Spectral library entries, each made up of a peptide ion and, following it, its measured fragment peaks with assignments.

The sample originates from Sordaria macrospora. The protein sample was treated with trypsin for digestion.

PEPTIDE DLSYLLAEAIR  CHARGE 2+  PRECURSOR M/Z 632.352
120.081:165
126.471:122
126.492:145
136.075:2234 imm Y
141.102:133
157.133:107
175.119:1505 y1
183.112:220
199.181:268
201.123:7505 a2
211.106:134 b2-H2O
223.107:1265 internal SY-CO
229.118:3347 b2
249.159:369 internal YL-CO
251.102:1296 internal SY
270.144:119
271.175:132 y2-NH3
272.125:198 internal AEA
277.154:166 internal YL
288.202:419 y2
298.139:2959 b3-H2O
316.149:1731 b3
319.164:110
342.210:186 y3-NH3
346.175:606 internal LSY-H2O
359.240:1453 y3
364.185:992 internal LSY
366.201:125
374.169:139
385.207:452 internal LAEA
392.181:338
416.183:349
433.208:484
451.217:150 a4
461.203:1777 b4-H2O
479.211:646 b4
488.283:1753 y4
559.318:5879 y5
564.297:141
574.285:478 b5-H2O
592.296:262 b5
655.374:175 y6-NH3
672.403:10000 y6
785.487:7803 y7
948.549:4507 y8
1033.555:156
1035.581:6235 y9
1064.589:133
P(correct): 99%

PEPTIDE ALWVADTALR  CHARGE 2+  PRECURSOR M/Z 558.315
84.045:161
84.081:309
86.097:4258 imm L/I
101.071:144
102.055:160
110.071:499
120.081:2788
126.481:111
129.102:931
130.065:508
130.086:160
132.081:292
136.076:545
147.113:242
157.133:3230 a2
159.091:8892 imm W
170.060:455
175.119:1294 y1
185.128:1455 b2
185.164:215
186.127:118
187.086:842
191.118:1631
199.179:130
201.122:430
207.112:127
210.025:162
215.138:144
219.113:548
228.133:150
235.107:159
241.133:909
258.160:2859 internal WV-CO
260.196:165
269.128:348
286.156:798 internal WV
288.203:212 y2
300.170:370 internal LW
326.184:475
342.211:128 y3-NH3
359.239:479 y3
371.207:1851 b3
442.280:120 y4-H2O
457.738:278 y8-NH3^2
460.287:3096 y4
466.253:114 y8^2
470.275:357 b4
486.301:110
516.158:344
543.341:172
574.318:180
575.315:2080 y5
628.341:136 y6-H2O
646.351:10000 y6
654.347:146
663.225:467
687.404:147
727.410:129 y7-H2O
745.419:5962 y7
750.257:927
800.412:116
801.427:134
897.328:823
931.499:3079 y8
P(correct): 99%

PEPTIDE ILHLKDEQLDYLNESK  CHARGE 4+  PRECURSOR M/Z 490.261
136.069:5449
147.113:1177 y1
173.128:681
196.312:742
199.072:232
199.180:1615 a2
216.098:461 internal NE-CO
216.134:654 y2-H2O
226.083:321 internal NE-H2O
227.066:296
227.175:490 b2
234.144:4717 y2
244.093:1375 internal NE
251.102:814
251.149:977 internal LH
286.138:287
331.123:551 internal NES
345.177:2228 y3-H2O
363.188:843 y3
364.234:3066 b3
416.238:255 b7-H2O^2
418.734:269
433.760:472
442.193:790
459.214:286 y4-H2O
460.204:3042 y4-NH3
466.768:297
477.230:10000 y4
477.313:963 b4
480.761:786 b8-NH3^2
481.248:335
537.298:233 b9-NH3^2
548.298:293
571.780:255
573.286:912 y5-NH3
590.315:2338 y5
614.310:348
662.354:332
676.348:343 b11-NH3^2
684.859:638 b11^2
694.374:464
718.371:249
720.439:333 b6
729.338:832
736.357:316 y6-NH3
751.359:255
753.375:880 y6
780.391:1289
831.475:234 b7-H2O
842.422:692
849.482:581 b7
977.541:1783 b8
979.490:5894
980.472:288
1005.483:356
1061.622:1191
1090.629:1351 b9
1092.548:666
1092.569:1632
1142.541:341
1187.641:494 b10-H2O
1205.657:8203 b10
1206.633:336
1255.626:621
P(correct): 99%